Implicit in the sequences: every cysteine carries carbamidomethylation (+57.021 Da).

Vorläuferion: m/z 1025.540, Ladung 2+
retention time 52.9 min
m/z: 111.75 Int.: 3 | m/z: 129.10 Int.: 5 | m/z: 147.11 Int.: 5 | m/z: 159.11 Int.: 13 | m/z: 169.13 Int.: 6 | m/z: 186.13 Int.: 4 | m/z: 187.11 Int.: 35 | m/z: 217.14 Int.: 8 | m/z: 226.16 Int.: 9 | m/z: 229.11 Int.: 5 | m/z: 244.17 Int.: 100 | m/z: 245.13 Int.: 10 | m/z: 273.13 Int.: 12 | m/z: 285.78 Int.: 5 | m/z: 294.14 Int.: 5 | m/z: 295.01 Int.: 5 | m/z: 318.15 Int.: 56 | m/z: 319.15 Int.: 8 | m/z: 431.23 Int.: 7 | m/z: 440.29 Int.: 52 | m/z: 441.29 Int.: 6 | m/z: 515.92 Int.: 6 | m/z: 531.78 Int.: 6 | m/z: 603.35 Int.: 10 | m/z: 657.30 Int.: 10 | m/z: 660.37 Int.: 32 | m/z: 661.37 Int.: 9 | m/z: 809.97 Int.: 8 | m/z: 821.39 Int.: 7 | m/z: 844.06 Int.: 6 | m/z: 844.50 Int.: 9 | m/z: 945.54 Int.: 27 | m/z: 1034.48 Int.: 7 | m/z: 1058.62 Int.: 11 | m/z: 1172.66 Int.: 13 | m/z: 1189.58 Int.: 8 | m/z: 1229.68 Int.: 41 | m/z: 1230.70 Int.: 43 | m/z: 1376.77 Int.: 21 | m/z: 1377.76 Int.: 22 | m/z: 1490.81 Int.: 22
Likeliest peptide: SVMLENFGNLTALGYPVPK [almost certain, 99%]
Formula: C94H148N22O27S
Calculated mass: 2049.0605 Da
Matched intensity: 76%
Bond coverage: 15 of 18
Protein match: Zinc finger protein 19 (ZNF19, P17023)
Protein positions: 41-59
Peak annotations: y1 = 147.11; y2 = 244.17; y4 = 440.29; y5 = 603.35; y6 = 660.37; y8 = 844.50; y9 = 945.54; y10 = 1058.62; y11 = 1172.66; y12 = 1229.68; y13 = 1376.77; y14 = 1490.81; b2 = 187.11; b3 = 318.15; b4 = 431.23; b7 = 821.39; y1-H2O = 129.10; y2-H2O = 226.16; a2 = 159.11; ML-CO internal = 217.14; ML internal = 245.13; y13 M+1 = 1377.76

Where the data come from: Source species: Homo sapiens. Peptides were produced with trypsin as the protease. Precursors were fragmented using HCD.